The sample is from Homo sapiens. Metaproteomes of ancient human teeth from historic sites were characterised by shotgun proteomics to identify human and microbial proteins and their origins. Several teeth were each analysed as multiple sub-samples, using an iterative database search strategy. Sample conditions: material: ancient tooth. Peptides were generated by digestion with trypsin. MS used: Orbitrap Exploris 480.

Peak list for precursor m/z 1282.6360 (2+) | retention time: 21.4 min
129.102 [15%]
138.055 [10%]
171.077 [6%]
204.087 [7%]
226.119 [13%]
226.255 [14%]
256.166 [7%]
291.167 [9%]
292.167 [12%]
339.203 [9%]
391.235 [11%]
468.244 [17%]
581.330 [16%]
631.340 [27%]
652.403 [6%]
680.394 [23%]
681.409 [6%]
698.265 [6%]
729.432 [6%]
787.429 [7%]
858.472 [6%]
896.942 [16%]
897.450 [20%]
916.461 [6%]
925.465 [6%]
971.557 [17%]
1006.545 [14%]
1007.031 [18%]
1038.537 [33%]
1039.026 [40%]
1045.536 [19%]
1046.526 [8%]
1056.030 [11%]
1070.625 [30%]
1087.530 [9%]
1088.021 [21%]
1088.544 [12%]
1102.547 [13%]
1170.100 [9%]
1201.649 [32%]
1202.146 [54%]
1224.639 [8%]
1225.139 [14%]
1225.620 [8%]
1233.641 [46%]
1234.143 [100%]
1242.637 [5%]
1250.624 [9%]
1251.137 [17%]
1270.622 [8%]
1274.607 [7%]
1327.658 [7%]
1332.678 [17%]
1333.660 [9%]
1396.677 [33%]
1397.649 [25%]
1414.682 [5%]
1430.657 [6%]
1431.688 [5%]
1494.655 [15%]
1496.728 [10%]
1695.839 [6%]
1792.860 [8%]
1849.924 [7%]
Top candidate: YKVPQLEIVPNS(+79.97)AEERLHSM(+15.99)K, probability 0.80; alternatively YKVPQLEIVPNS(+79.97)AEERLH(+15.99)SMK, probability 0.05; alternatively another sequence or form, probability 0.15
The peaks do not settle the modification site.
Neutral mass: 2563.257 Da
Ion assignments, taking the likeliest candidate: [(787.429, "y6"), (916.461, "y7"), (1494.655, "y12"), (1087.530, "y18^2+"), (292.167, "b2"), (391.235, "b3"), (729.432, "b6"), (858.472, "b7"), (971.557, "b8"), (1070.625, "b9"), (129.102, "y1-H2O"), (1396.677, "y12-H3PO4"), (1038.537, "y18-H3PO4^2+"), (1431.688, "b12-NH3"), (1233.641, "parent-H3PO4^2+"), (339.203, "int PQL"), (468.244, "int PQLE"), (581.330, "int PQLEI"), (1234.143, "parent-H3PO4^2+ isotope")]